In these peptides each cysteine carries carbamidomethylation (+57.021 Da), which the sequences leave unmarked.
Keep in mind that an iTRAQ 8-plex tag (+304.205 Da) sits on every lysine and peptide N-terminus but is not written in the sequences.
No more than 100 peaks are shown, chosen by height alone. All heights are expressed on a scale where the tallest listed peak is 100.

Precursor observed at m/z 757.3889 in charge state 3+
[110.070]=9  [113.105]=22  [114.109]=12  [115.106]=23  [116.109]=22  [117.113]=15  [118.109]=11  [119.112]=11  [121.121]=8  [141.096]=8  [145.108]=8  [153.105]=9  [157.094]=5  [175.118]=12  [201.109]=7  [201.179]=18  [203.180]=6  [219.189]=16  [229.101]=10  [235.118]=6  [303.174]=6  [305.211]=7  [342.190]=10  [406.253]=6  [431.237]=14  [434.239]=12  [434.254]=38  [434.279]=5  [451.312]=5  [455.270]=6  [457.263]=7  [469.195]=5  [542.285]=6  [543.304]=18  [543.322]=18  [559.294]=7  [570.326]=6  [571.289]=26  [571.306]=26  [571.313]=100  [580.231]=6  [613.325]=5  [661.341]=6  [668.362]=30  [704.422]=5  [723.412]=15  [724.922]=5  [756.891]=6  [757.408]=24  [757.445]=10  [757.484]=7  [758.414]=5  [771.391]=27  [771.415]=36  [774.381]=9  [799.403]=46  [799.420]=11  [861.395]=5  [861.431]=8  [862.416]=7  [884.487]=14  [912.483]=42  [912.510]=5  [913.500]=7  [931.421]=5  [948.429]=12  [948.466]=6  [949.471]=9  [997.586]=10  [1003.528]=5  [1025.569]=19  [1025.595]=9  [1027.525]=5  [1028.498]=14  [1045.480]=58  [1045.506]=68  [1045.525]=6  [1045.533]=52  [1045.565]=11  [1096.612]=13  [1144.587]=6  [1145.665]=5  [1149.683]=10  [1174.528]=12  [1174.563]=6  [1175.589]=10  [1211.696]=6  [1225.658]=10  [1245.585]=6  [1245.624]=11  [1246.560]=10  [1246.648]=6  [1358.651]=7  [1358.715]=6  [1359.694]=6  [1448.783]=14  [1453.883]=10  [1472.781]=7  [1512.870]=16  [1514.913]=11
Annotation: y1 175.118 | y2 303.174 | y3 431.237 | y4 559.294 | y6 774.381 | y7 861.431 | y8 948.466 | y9 1045.506 | y10 1174.528 | y11 1245.585 | y12 1358.651 | b1 434.254 | b2 571.313 | b3 668.362 | b4 799.403 | b5 912.483 | b6 1025.569 | b7 1096.612 | b8 1225.658 | b8²⁺ 613.325 | y8-NH3 931.421 | a1 406.253 | a2 543.322 | a4 771.415 | internal-PMLL 455.270 | immonium H 110.070 | tag ion 305.211 | reporter 113.105 | reporter 114.109 | reporter 115.106 | reporter 116.109 | reporter 117.113 | reporter 118.109 | reporter 119.112 | reporter 121.121
Candidates, best first:
#1 EHPMLLAEPSSNTQQQR - 99%
Chemical formula: C88[13C]7H156N29[15N]O32S | Mass error: +0.9 ppm | Matched intensity: 48% | Backbone bonds with an ion: 15 of 16 | Neutral mass: 2269.145 Da

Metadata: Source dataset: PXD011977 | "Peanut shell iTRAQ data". The origin of the sample is Arachis hypogaea. Sample conditions: run type: fraction series; material: shell; extract: high-pH reversed-phase peptide fraction; itraq channels: mixed treatment conditions. The proteins underwent trypsin digestion. Analysis was carried out on TripleTOF 5600.